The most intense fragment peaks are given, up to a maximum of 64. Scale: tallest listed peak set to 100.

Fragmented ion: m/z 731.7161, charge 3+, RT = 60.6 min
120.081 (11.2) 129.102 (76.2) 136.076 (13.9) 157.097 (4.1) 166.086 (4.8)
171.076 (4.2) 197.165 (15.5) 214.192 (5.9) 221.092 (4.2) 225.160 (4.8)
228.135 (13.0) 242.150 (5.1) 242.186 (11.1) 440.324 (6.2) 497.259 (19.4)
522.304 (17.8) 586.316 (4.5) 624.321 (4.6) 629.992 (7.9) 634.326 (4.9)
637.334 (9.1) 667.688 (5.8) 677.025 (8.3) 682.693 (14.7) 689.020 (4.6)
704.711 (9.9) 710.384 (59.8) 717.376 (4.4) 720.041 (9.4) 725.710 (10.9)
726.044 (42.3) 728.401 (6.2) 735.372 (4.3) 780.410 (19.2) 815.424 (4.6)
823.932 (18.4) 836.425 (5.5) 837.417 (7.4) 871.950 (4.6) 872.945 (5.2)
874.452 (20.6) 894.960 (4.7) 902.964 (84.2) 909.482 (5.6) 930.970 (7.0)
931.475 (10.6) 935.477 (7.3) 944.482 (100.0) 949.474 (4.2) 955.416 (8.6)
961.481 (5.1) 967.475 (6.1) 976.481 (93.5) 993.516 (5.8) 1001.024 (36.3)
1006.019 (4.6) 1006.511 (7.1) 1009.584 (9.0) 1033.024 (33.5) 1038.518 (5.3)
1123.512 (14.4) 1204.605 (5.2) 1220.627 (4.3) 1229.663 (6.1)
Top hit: KIM[Oxidation]GTSPLQIDRAEDRSIF
Match confidence: near certain, 99%
Lower-ranked matches: none
Chemical formula: C94H157N27O31S | Precursor mass error: +0.2 ppm | Matched intensity: 67% | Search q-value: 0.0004 | From protein: Carbamoyl-phosphate synthase [ammonia], mitochondrial (CPS1, P31327) | Position in protein: 1074-1092 | Protein's organism: Homo sapiens | Order not fixed by the main ion series: P7-D11, A13-E14, R16-I18
Interpreted peaks:
  166.09 y_1
  522.30 y_4
  637.33 y_5
  837.42 y_7
  993.52 y_8
  497.26 y_8++
  780.41 y_13++
  823.93 y_14++
  874.45 y_15++
  902.96 y_16++
  976.48 y_17++
  1033.02 y_18++
  689.02 y_18+++
  242.19 b_2
  634.33 b_6
  836.43 b_15++
  1204.61 y_10-NH3
  815.42 y_14-NH3++
  944.48 y_17-CH4SO++
  967.48 y_17-H2O++
  1001.02 y_18-CH4SO++
  225.16 b_2-NH3
  949.47 b_17-NH3++
  1006.02 b_18-NH3++
  214.19 a_2
  710.38 precursor-CH4SO+++
  725.71 precursor-H2O+++
  726.04 precursor-NH3+++
  242.15 int. LQ
  120.08 imm F

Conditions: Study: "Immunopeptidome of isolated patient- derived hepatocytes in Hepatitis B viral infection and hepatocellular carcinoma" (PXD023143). The sample was taken from Homo sapiens. Recorded for this sample: extract: HLA-I bound peptides (immunoprecipitation). No protease step here; the peptides were measured undigested. Fragmentation by HCD; spectra measured on Orbitrap Fusion Lumos.